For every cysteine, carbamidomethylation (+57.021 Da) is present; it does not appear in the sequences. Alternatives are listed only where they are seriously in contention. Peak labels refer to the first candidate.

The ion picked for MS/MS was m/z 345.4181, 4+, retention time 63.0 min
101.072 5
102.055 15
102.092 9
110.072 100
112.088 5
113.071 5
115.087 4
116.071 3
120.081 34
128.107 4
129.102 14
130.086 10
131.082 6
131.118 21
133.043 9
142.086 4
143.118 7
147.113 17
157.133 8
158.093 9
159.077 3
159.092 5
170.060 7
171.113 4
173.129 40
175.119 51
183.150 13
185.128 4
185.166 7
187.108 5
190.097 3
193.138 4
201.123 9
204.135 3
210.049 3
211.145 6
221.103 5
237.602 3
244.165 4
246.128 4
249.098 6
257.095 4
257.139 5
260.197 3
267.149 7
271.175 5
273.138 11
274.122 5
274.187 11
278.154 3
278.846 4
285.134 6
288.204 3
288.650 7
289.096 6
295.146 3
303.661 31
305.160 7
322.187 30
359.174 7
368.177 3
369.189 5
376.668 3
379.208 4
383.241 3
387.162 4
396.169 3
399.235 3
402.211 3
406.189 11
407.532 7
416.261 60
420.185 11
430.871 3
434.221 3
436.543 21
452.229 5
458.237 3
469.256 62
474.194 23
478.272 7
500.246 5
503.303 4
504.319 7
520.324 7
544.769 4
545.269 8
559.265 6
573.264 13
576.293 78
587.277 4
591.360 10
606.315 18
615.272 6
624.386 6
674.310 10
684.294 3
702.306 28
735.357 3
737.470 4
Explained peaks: {"y1 +R": 175.119, "y2 +F": 322.187, "y3 +F": 469.256, "y4 +H": 606.315, "y4++": 303.661, "y5 +E": 735.357, "y8+++ +RDV": 369.189, "y9+++ +D": 407.532, "y10+++ +S": 436.543, "b2 +AS": 159.077, "y1-NH3": 158.093, "y2-NH3": 305.160, "y3-NH3": 452.229, "y4-NH3++": 295.146, "y5-H2O++": 359.174, "y8-NH3++": 544.769, "a2": 131.082, "internal-DRD": 387.162, "internal-SDRD": 474.194, "internal-RDVE": 500.246, "imm E": 102.055, "imm H": 110.072, "imm R-NH3": 112.088, "imm F": 120.081}
Peptide candidates:
1. ASDRDVEHFFR - secure, 99%
Chemical formula: C60H87N19O19 | Calculated monoisotopic mass: 1377.6426 Da | Share of listed intensity explained: 41% | Cleavages seen: 8 of 10 | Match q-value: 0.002 | Protein match: Probable splicing factor, arginine/serine-rich 2 (rsp-2, Q23120) | Precursor neutral mass: 1377.643 Da | Order not fixed by the main ion series: R4-V6

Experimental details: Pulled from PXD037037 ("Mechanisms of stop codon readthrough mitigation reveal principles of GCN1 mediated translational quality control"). The study covers Caenorhabditis elegans and Homo sapiens. Worm lysates were used for GFP-Trap or UV-crosslinked biotinylated-probe mRNA pull-down. Bound proteins were digested on-bead with the iST kit (trypsin) and measured label-free on a Q Exactive HF. The digestion used trypsin. The peptide ions were fragmented by HCD; the mass spectrometer was Q Exactive HF.